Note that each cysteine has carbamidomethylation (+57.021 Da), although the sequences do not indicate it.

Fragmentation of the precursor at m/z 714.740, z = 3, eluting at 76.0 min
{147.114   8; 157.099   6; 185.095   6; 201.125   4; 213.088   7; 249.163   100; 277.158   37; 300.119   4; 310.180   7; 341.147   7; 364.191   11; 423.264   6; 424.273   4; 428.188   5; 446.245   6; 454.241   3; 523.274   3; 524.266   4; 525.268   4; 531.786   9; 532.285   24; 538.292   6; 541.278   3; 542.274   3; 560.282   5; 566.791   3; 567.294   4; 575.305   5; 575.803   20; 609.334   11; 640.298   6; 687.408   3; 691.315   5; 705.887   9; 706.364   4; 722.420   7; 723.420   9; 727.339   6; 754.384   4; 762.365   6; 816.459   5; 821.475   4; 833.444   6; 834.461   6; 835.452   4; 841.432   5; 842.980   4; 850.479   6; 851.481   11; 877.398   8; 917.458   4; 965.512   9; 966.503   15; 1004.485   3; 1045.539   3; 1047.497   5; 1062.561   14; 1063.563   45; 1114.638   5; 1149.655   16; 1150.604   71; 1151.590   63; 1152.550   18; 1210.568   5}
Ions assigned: none made
Proposed sequence: no confident match
Neutral mass: 2141.198 Da

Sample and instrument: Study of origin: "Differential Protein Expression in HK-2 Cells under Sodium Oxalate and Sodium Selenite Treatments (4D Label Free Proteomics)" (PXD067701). This sample is of Homo sapiens origin. Sample conditions: strain: HK-2; material: cells. Enzyme used for proteolysis: trypsin. Run on Q Exactive, fragmented with HCD.